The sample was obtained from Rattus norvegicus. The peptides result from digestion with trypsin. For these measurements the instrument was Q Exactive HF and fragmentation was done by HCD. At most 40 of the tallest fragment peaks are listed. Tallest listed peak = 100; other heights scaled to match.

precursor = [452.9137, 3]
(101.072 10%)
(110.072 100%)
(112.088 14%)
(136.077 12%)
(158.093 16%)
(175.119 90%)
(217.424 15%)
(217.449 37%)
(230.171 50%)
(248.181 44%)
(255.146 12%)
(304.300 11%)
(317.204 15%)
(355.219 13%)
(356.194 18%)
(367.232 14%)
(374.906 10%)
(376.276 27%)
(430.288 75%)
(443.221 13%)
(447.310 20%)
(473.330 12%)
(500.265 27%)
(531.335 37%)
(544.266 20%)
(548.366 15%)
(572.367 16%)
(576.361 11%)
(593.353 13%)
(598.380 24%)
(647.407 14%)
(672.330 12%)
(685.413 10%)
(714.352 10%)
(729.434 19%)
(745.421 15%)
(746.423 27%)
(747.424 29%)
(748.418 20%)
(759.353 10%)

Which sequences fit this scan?
* (+229.16)-SLPASQTHMR	99%

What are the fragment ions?
101.072 immonium Q | 110.072 immonium H | 112.088 immonium R-NH3 | 158.093 y(1)-NH3 | 175.119 y(1) | 230.171 cleaved tag | 317.204 b(1) | 430.288 b(2) | 443.221 y(3) | 544.266 y(4) | 598.380 b(4) | 672.330 y(5) | 685.413 b(5) | 759.353 y(6)

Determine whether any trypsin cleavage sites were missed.
None present.

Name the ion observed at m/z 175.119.
The m/z 175.119 peak is y(1), meaning the last residue (R), charge 1+.

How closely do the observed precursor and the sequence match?
Against the calculated m/z of 452.9134, the error is +0.7 ppm.